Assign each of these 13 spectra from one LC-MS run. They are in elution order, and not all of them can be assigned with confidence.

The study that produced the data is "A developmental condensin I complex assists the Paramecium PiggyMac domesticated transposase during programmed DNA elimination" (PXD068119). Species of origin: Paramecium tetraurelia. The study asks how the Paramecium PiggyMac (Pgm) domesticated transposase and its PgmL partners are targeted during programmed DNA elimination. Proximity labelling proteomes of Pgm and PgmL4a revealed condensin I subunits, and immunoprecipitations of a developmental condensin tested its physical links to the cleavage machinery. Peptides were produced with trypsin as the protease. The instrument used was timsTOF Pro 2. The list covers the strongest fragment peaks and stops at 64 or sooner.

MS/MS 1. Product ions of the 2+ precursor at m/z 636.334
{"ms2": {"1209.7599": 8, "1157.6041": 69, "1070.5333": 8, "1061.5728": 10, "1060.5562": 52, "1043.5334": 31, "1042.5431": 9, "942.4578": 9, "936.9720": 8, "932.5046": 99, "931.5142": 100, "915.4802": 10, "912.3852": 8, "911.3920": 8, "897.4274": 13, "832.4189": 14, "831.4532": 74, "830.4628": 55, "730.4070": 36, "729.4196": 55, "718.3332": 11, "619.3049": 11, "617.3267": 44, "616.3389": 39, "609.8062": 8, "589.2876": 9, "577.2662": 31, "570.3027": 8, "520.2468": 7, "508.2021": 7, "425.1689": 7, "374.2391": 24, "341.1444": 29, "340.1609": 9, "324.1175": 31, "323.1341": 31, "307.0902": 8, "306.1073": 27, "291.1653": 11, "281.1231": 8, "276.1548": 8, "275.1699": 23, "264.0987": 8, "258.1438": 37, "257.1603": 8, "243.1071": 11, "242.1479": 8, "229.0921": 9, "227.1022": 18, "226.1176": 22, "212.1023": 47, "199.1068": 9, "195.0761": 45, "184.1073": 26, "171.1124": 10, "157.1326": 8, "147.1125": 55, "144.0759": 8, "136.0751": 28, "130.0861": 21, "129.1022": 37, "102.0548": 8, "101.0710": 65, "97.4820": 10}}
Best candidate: NPQ[Deamidated]TTLNQVQK
Match probability: 0.40
Also possible: NPQTTLN[Deamidated]QVQK (prob. 0.30); NPQTTLNQ[Deamidated]VQK (prob. 0.25)
Same sequence; the site is what is uncertain.
Peak labels under the best match: 147.1125 -> y1, 275.1699 -> y2, 374.2391 -> y3, 616.3389 -> y5, 729.4196 -> y6, 830.4628 -> y7, 931.5142 -> y8, 1060.5562 -> y9, 1157.6041 -> y10, 212.1023 -> b2, 341.1444 -> b3, 129.1022 -> y1-H2O, 130.0861 -> y1-NH3, 257.1603 -> y2-H2O, 258.1438 -> y2-NH3, 1042.5431 -> y9-H2O, 1043.5334 -> y9-NH3, 570.3027 -> y10-H2O++, 195.0761 -> b2-NH3, 323.1341 -> b3-H2O, 324.1175 -> b3-NH3, 425.1689 -> b4-NH3, 184.1073 -> a2, 199.1068 -> int PQ[Deamidated]-CO, 227.1022 -> int PQ[Deamidated], 243.1071 -> int NQ, 101.0710 -> immonium Q

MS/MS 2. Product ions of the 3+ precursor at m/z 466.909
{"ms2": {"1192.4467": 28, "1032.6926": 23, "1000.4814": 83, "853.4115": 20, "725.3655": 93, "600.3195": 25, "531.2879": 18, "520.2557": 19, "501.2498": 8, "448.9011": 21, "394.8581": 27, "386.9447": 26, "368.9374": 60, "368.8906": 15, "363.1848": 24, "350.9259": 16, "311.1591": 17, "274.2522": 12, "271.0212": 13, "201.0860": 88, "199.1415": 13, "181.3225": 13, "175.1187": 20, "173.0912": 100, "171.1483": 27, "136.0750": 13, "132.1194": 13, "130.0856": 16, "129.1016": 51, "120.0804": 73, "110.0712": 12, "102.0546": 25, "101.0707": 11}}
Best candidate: AEVVFQH[Carbamidomethyl]EVQR
Match probability: 0.75
Also possible: something else (prob. 0.25)
Peak labels: 175.1187 -> y1, 531.2879 -> y4, 725.3655 -> y5, 363.1848 -> y5++, 853.4115 -> y6, 1000.4814 -> y7, 201.0860 -> b2, 173.0912 -> a2, 171.1483 -> int VV-CO, 199.1415 -> int VV, 101.0707 -> immonium Q, 102.0546 -> immonium E, 110.0712 -> immonium H, 120.0804 -> immonium F

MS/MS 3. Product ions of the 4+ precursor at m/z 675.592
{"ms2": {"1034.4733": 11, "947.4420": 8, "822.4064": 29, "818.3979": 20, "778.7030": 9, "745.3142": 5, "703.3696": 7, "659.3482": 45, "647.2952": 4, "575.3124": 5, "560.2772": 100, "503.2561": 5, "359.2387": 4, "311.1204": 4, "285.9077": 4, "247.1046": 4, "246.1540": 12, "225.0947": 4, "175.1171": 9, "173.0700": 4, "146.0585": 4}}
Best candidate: QKEQKPNQLISQNQSEDQTDIAR picked at isotope +1
Match probability: 0.90
Molecular formula: C110H184N36O43
Share of listed intensity explained: 26%
Bond coverage: 8 of 22
Peak labels: 175.1171 -> y1, 246.1540 -> y2, 359.2387 -> y3, 575.3124 -> y5, 703.3696 -> y6, 818.3979 -> y7, 947.4420 -> y8, 1034.4733 -> y9

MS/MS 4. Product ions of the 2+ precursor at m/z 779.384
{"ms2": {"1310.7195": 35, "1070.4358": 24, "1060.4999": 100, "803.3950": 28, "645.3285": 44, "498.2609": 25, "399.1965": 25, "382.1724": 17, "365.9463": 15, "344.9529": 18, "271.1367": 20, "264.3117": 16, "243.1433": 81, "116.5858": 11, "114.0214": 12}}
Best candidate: [Carbamidomethyl]-NVQVAADSAPGSQTR
Match probability: 0.35
Also possible: something else (prob. 0.65)
Peak labels: 645.3285 -> y6, 803.3950 -> y8, 1060.4999 -> y11, 271.1367 -> b2, 399.1965 -> b3, 498.2609 -> b4, 382.1724 -> b3-NH3, 243.1433 -> a2

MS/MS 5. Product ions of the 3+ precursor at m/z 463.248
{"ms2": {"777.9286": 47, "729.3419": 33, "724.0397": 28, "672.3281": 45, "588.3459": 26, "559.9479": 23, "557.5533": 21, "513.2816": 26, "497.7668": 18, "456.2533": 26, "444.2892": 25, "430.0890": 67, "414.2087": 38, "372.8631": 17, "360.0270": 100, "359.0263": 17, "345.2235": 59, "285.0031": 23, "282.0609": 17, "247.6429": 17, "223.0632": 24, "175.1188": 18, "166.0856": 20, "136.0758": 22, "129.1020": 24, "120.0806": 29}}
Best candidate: RAE[Carbamidomethyl]VTDASNVLR
Match probability: 0.25
Also possible: [Carbamidomethyl]-RAEVTDASNVLR (prob. 0.15); something else (prob. 0.60)
Same sequence; the site is what is uncertain.
Peak labels under the best match: 175.1188 -> y1, 588.3459 -> y5, 414.2087 -> b3, 513.2816 -> b4

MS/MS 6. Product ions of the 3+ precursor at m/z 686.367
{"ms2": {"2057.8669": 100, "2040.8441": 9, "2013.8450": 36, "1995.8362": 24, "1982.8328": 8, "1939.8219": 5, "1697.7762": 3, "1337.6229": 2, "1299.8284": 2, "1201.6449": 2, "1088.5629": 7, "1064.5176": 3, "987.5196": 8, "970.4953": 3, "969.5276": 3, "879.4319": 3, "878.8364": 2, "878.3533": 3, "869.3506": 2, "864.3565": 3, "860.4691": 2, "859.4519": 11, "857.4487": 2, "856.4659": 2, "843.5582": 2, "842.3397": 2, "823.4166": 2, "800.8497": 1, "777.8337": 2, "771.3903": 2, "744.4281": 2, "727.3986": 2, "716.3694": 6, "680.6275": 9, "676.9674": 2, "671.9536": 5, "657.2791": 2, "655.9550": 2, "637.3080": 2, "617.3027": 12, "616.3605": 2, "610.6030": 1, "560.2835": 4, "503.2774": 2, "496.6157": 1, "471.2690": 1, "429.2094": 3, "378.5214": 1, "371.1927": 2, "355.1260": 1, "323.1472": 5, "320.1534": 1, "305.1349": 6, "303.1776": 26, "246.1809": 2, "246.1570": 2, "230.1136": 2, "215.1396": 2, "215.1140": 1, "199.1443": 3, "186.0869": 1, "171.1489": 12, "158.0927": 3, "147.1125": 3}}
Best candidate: VVD[Carbamidomethyl]KQTQLTQDQIQEVK
Match probability: 0.65
Also possible: [Carbamidomethyl]-VVDKQTQLTQDQIQEVK (prob. 0.10); something else (prob. 0.25)
Same sequence; the site is what is uncertain.
Peak labels under the best match: 147.1125 -> y1, 246.1809 -> y2, 503.2774 -> y4, 616.3605 -> y5, 744.4281 -> y6, 859.4519 -> y7, 987.5196 -> y8, 1088.5629 -> y9, 1201.6449 -> y10, 199.1443 -> b2, 371.1927 -> b3, 856.4659 -> b7, 969.5276 -> b8, 727.3986 -> y6-NH3, 970.4953 -> y8-NH3, 771.3903 -> y13-NH3++, 171.1489 -> a2

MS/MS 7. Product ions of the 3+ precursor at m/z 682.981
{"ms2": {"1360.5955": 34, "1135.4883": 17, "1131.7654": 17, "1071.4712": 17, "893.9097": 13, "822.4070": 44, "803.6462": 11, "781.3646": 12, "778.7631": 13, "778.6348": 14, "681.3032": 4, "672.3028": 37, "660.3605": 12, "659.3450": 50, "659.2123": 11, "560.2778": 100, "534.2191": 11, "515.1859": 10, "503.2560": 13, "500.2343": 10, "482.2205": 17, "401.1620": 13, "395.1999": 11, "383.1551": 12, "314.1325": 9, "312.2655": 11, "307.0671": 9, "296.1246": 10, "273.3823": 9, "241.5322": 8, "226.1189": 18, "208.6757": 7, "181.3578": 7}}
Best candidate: VSPSESVPQM[Oxidation]STQYNYGR picked at isotope +1
Match probability: 0.85
Also possible: something else (prob. 0.15)
Molecular formula: C86H132N24O32S
Share of listed intensity explained: 24%
Bond coverage: 5 of 17
Peak labels: 395.1999 -> y3, 672.3028 -> y5, 1135.4883 -> y9, 1360.5955 -> y11, 500.2343 -> b5, 482.2205 -> b5-H2O, 296.1246 -> int PSE-H2O, 314.1325 -> int PSE

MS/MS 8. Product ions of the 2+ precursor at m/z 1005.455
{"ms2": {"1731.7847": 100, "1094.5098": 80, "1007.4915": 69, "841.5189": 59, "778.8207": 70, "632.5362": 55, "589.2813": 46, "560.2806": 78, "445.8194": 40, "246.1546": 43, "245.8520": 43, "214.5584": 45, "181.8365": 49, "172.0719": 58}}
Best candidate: no reliable match

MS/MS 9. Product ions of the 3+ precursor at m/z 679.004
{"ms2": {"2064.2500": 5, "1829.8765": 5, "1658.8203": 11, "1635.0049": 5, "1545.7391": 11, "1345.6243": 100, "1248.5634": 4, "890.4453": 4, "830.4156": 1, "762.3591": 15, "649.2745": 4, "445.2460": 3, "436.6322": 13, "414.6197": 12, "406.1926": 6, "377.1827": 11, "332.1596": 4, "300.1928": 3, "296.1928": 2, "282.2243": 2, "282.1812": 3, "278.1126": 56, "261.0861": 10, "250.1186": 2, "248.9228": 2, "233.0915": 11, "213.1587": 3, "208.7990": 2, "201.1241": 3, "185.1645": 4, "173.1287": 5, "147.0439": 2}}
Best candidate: YNVISLPDNEKIQDD[Carbamidomethyl]SK
Match probability: 0.70
Also possible: something else (prob. 0.30)
Peak labels: 406.1926 -> y3, 649.2745 -> y5, 762.3591 -> y6, 890.4453 -> y7, 1248.5634 -> y10, 1345.6243 -> y11, 1545.7391 -> y13, 1658.8203 -> y14, 278.1126 -> b2, 377.1827 -> b3, 261.0861 -> b2-NH3, 250.1186 -> a2, 173.1287 -> int IS-CO, 185.1645 -> int VI-CO, 201.1241 -> int IS, 213.1587 -> int VI, 282.1812 -> int VIS-H2O, 300.1928 -> int VIS

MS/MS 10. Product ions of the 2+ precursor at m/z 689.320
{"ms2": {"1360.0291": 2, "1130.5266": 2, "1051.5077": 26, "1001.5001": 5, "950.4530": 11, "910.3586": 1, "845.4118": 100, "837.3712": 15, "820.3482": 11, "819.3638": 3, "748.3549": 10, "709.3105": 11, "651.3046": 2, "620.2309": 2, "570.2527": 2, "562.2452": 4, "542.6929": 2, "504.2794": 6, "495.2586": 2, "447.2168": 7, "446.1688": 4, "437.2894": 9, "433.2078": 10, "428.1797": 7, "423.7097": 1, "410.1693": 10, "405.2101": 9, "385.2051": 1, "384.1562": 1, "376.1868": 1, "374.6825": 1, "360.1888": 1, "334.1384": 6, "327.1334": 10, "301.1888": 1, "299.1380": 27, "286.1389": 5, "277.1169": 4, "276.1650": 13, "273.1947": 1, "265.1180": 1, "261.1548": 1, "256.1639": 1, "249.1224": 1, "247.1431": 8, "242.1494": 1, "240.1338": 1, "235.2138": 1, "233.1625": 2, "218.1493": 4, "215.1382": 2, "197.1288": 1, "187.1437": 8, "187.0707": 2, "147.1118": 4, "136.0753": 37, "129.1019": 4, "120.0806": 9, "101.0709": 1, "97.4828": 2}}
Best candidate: YYTIQFDNDAK
Match probability: 0.80
Also possible: something else (prob. 0.20)
Peak labels: 147.1118 -> y1, 218.1493 -> y2, 447.2168 -> y4, 562.2452 -> y5, 709.3105 -> y6, 837.3712 -> y7, 950.4530 -> y8, 1051.5077 -> y9, 327.1334 -> b2, 428.1797 -> b3, 129.1019 -> y1-H2O, 819.3638 -> y7-H2O, 820.3482 -> y7-NH3, 410.1693 -> b3-H2O, 651.3046 -> b5-H2O, 299.1380 -> a2, 187.0707 -> int DA, 187.1437 -> int TI-CO, 197.1288 -> int TI-H2O, 215.1382 -> int TI, 242.1494 -> int IQ, 265.1180 -> int YT, 101.0709 -> immonium Q, 120.0806 -> immonium F, 136.0753 -> immonium Y

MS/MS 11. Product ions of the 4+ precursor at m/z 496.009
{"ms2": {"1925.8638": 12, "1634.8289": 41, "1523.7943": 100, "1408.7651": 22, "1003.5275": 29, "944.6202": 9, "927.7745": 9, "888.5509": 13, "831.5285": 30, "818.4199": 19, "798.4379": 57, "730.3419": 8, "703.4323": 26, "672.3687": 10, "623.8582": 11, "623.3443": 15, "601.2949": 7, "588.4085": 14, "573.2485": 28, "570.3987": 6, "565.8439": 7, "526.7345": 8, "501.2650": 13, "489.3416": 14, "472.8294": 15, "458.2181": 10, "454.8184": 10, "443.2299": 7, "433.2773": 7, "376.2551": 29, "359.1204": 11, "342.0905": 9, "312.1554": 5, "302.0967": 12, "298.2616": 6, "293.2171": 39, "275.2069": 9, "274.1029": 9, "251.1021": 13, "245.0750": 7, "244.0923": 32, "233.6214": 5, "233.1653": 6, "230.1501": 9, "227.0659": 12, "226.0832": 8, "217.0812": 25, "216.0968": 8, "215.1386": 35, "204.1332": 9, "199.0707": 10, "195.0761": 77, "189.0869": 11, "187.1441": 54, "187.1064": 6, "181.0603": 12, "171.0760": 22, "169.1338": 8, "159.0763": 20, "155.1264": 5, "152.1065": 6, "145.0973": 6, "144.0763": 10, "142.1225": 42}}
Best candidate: LTDQDYDE[Carbamidomethyl]IKDVLTKK
Match probability: 0.65
Also possible: LTDQDYD[Carbamidomethyl]EIKDVLTKK (prob. 0.05); something else (prob. 0.30)
Same sequence; the site is what is uncertain.
Peak labels under the best match: 275.2069 -> y2, 376.2551 -> y3, 489.3416 -> y4, 588.4085 -> y5, 703.4323 -> y6, 831.5285 -> y7, 944.6202 -> y8, 565.8439 -> y9++, 1408.7651 -> y11, 1523.7943 -> y12, 215.1386 -> b2, 458.2181 -> b4, 573.2485 -> b5, 570.3987 -> y5-H2O, 1634.8289 -> y13-NH3, 312.1554 -> b3-H2O, 187.1441 -> a2, 359.1204 -> int DQD

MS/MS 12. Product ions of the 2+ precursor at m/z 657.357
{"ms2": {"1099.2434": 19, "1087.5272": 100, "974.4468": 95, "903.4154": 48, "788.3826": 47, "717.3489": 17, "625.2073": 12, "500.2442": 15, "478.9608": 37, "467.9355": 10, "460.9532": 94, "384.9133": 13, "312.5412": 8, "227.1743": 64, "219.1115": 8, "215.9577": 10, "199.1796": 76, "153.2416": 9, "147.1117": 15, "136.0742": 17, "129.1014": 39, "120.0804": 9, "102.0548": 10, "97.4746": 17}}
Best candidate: ILLADAD[Carbamidomethyl]ELQR
Match probability: 0.35
Also possible: ILLADADE[Carbamidomethyl]LQR (prob. 0.35); something else (prob. 0.30)
Same sequence; the site is what is uncertain.
Peak labels under the best match: 717.3489 -> y5, 788.3826 -> y6, 903.4154 -> y7, 974.4468 -> y8, 1087.5272 -> y9, 227.1743 -> b2, 199.1796 -> a2, 102.0548 -> immonium E

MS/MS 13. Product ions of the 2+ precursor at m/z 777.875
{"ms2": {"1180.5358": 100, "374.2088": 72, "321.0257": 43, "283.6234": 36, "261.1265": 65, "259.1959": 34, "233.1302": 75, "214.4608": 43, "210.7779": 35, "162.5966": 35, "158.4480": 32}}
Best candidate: no reliable match